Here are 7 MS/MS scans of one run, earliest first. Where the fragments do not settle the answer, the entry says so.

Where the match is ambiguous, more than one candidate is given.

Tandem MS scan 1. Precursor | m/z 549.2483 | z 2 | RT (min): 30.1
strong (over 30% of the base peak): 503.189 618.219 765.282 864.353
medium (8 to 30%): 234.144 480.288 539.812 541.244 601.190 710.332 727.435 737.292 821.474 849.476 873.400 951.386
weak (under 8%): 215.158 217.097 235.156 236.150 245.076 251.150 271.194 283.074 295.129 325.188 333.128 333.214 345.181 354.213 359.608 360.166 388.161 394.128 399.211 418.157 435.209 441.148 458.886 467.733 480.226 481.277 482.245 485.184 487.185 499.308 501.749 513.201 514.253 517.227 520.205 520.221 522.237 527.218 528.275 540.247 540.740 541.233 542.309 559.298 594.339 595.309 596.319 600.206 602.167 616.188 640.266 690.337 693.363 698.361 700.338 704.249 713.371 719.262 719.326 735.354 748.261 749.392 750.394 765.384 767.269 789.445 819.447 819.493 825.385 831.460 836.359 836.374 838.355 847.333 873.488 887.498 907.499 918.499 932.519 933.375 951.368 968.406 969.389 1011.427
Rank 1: none found

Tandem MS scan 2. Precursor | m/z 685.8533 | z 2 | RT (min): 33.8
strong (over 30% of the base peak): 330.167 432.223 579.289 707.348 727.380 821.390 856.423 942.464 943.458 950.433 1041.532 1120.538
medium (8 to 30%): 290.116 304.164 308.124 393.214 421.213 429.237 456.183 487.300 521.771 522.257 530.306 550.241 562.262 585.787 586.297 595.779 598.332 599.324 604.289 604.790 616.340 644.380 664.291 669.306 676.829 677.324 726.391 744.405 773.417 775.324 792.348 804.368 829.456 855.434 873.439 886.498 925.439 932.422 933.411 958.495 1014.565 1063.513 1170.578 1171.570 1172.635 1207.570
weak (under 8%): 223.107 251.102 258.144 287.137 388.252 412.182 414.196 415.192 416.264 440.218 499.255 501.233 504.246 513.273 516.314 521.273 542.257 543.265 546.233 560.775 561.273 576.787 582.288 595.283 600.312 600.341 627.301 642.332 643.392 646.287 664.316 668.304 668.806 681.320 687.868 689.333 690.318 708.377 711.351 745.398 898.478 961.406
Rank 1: SLEVS[Dehydrated]EQEAIQR (tentative, 55%) / SLEVSE[Dehydrated]QEAIQR (speculative, 15%) / SLEVSE[Dehydrated]QEALQR (speculative, 15%)
Ions assigned, assuming the first:
  330.167 b3
  416.264 y3
  429.237 b4
  487.300 y4
  521.273 y9^2+
  521.771 y9^2+ 13C
  576.787 y10-H2O^2+
  585.787 y10^2+
  598.332 y5-H2O
  599.324 y5-NH3
  616.340 y5
  627.301 b6
  642.332 y11^2+
  677.324 p-NH3^2+
  726.391 y6-H2O
  727.380 y6-NH3
  744.405 y6
  855.434 y7-H2O
  856.423 y7-NH3
  873.439 y7
  925.439 y8-NH3
  942.464 y8
  1041.532 y9
  1170.578 y10

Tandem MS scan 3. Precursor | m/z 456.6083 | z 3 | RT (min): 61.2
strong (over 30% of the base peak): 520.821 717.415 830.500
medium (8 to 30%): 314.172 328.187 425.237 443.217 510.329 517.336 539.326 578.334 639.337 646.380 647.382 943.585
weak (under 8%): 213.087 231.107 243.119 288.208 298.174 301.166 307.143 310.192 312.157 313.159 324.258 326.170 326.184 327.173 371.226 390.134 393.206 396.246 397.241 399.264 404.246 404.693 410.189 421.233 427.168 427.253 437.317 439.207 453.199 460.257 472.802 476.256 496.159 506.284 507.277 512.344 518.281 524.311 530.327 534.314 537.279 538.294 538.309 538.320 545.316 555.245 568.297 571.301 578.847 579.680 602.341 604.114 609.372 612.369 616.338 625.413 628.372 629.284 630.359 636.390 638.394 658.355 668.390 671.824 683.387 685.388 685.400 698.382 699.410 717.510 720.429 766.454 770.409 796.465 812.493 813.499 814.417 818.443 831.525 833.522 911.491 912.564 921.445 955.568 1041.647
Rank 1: no reliable match

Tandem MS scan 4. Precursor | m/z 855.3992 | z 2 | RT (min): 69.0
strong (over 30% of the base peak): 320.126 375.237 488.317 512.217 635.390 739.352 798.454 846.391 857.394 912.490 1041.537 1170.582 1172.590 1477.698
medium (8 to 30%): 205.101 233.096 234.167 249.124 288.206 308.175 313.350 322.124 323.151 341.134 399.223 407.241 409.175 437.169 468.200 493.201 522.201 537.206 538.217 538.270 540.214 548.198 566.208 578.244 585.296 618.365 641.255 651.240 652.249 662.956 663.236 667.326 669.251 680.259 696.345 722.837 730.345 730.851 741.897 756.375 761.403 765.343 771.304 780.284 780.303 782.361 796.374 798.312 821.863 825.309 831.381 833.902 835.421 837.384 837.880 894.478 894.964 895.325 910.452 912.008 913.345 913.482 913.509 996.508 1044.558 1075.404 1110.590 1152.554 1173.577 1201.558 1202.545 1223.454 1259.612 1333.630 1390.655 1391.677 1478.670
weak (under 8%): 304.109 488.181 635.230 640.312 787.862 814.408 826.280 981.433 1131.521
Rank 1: TMSGYEENYFLSVR[Methyl] (good, 85%)
Elemental formula: C76H112N18O25S; Mass error: +4.2 ppm
Ions assigned:
  205.101 a2
  233.096 b2
  288.206 y2
  320.126 b3
  375.237 y3
  437.169 int(SGYE)
  488.317 y4
  512.217 a5
  522.201 b5-H2O
  538.270 int(NYFL)
  540.214 b5
  618.365 y5-NH3
  635.390 y5
  651.240 b6-H2O
  667.326 y10^2+
  669.251 b6
  730.345 y12-H2O^2+
  730.851 y12-NH3^2+
  739.352 y12^2+
  780.284 b7-H2O
  798.312 b7
  798.454 y6
  846.391 p-H2O^2+
  894.478 y7-H2O
  895.325 b8-NH3
  912.490 y7
  1041.537 y8
  1075.404 b9
  1152.554 y9-H2O
  1170.582 y9
  1333.630 y10
  1390.655 y11
  1477.698 y12

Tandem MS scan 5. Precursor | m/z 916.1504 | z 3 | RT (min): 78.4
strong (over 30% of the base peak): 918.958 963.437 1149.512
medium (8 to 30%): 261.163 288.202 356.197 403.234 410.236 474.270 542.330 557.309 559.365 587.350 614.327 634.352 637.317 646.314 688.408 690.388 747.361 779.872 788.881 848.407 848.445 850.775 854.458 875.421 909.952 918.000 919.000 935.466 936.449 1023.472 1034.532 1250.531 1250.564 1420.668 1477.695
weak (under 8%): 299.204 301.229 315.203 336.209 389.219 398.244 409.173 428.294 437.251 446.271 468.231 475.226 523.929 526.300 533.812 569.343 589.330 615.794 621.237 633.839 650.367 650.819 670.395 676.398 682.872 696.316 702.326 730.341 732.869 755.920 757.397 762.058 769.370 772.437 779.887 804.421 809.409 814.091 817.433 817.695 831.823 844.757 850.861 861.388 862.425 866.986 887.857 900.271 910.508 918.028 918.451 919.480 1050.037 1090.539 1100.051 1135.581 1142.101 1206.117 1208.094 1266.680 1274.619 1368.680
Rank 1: VVHEK[Carbamidomethyl]FGIVEALMTTVHSYTATQK (speculative, 35%)
Ions assigned:
  336.209 b3
  468.231 y8^2+
  533.812 b9^2+
  589.330 b10-H2O^2+
  633.839 b11^2+
  650.367 b5
  690.388 b12^2+
  755.920 b13^2+
  804.421 y21^3+
  848.445 b15-NH3^2+
  854.458 b7
  918.451 y8-NH3
  935.466 y8
  1034.532 y9
  1100.051 b19^2+
  1135.581 y10
  1142.101 b20-NH3^2+
  1206.117 y21^2+
  1266.680 b11

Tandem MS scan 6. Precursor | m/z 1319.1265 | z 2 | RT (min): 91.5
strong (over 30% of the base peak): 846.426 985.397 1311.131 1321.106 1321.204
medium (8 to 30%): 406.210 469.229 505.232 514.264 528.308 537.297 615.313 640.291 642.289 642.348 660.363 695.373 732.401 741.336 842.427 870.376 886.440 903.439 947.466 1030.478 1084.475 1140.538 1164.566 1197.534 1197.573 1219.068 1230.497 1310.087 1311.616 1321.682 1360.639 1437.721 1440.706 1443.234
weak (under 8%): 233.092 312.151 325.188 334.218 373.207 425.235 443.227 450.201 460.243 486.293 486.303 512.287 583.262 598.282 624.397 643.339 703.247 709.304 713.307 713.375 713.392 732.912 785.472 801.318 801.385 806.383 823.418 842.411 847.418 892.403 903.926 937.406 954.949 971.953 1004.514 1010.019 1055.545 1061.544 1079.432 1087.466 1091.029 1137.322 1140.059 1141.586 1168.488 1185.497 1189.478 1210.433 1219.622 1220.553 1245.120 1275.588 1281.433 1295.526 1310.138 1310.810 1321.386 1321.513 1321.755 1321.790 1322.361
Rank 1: SIATTVSADGFNLYLVDETDTNLR with a sodium ion in place of a proton (+21.982 Da) (unlocalised) (good, 90%)
Ions assigned:
  373.207 b4
  640.291 y5
  642.348 b7-H2O
  660.363 b7
  713.375 b8-H2O
  741.336 y6
  846.426 b9
  870.376 y7
  903.439 b10
  1084.475 y9
  1164.566 b12
  1197.573 y10
  1219.068 y22^2+
  1310.138 p-H2O^2+
  1360.639 y11
  1440.706 b14

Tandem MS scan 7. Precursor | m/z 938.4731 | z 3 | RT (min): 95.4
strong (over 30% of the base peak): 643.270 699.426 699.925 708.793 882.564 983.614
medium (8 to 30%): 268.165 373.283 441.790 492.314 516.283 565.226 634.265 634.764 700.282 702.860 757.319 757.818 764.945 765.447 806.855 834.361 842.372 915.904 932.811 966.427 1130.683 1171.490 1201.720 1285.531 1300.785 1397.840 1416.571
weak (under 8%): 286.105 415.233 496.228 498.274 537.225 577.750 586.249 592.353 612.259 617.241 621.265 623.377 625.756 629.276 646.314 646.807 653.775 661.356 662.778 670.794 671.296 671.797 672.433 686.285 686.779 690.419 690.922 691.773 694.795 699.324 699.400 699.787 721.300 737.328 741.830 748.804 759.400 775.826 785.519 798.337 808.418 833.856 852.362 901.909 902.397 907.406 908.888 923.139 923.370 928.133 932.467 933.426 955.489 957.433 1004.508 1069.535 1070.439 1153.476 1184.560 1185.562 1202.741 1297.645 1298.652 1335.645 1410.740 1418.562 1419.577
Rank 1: DTSNFDKDFTNMPVAFTPIE[Methyl]AVIVK (tentative, 45%) / DTSNFDKDFTNMPVAFTPIEAVIVK[Methyl] (speculative, 20%)
These differ only in where the modification sits.
Ions assigned, assuming the first:
  268.165 int(PVA)
  286.105 b3-H2O
  415.233 int(PVAF)
  441.790 y8^2+
  492.314 y9^2+
  516.283 int(PVAFT)
  565.226 b5
  586.249 b10^2+
  592.353 y11-H2O^2+
  634.265 b11-H2O^2+
  634.764 b11-NH3^2+
  643.270 b11^2+
  672.433 y6
  690.419 y13-H2O^2+
  690.922 y13-H2O^2+ 13C
  699.426 y13^2+
  699.787 b12-H2O^2+
  699.925 y13^2+ 13C
  700.282 b12-NH3^2+
  708.793 b12^2+
  748.804 b13-NH3^2+
  757.319 b13^2+
  757.818 b13^2+ 13C
  764.945 y14^2+
  765.447 y14^2+ 13C
  785.519 y7
  798.337 b14-NH3^2+
  806.855 b14^2+
  833.856 b15-NH3^2+
  834.361 b15-NH3^2+ 13C
  842.372 b15^2+
  882.564 y8
  915.904 b16^2+
  923.370 b8
  932.467 p-H2O^3+
  932.811 p-NH3^3+
  957.433 b17-H2O^2+
  966.427 b17^2+
  983.614 y9
  1070.439 b9
  1130.683 y10
  1153.476 b10-H2O
  1171.490 b10
  1201.720 y11
  1285.531 b11
  1300.785 y12
  1397.840 y13
  1416.571 b12

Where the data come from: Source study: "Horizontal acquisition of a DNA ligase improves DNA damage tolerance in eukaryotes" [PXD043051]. Derived from Adineta vaga. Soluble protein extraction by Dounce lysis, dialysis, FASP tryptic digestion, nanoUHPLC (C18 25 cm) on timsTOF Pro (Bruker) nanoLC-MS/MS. Experimental condition: material: whole animal soluble protein extract. Proteins were digested with trypsin. Note that the instrument was timsTOF Pro.